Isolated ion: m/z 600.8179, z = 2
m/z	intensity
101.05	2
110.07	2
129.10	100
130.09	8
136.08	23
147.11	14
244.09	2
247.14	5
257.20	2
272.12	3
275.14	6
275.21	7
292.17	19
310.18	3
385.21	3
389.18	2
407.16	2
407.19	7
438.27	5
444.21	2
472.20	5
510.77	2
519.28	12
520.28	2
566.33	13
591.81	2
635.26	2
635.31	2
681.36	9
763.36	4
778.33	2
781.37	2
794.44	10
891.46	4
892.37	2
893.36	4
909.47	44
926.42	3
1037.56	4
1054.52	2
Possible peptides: {"YKDLDGAYKK": "99%"}
Modifications: none | Chemical formula: C55H85N13O17 | Calculated monoisotopic mass: 1199.6186 Da | Intensity explained: 90% | Bonds covered: 8 of 9 | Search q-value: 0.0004 | Residues the ladder does not order: G6-A7
Fragment annotation:
147.11 y1 +K
275.21 y2 +K
438.27 y3 +Y
566.33 y5 +GA
681.36 y6 +D
794.44 y7 +L
909.47 y8 +D
1037.56 y9 +K
519.28 y9^2
292.17 b2 +YK
407.19 b3 +D
520.28 b4 +L
635.31 b5 +D
763.36 b7 +GA
926.42 b8 +Y
1054.52 b9 +K
129.10 y1-H2O
130.09 y1-NH3
257.20 y2-H2O
891.46 y8-H2O
510.77 y9-NH3^2
275.14 b2-NH3
389.18 b3-H2O
591.81 precursor-H2O^2
244.09 int. DGA
407.16 int. DGAY
136.08 imm. Y

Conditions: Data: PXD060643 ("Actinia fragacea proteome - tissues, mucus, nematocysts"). The sample derives from Actinia fragacea. Experimental condition: extract: SDT buffer protein extract, trypsin digest. Proteolysis: trypsin. For these measurements the instrument was Q Exactive HF and fragmentation was done by HCD.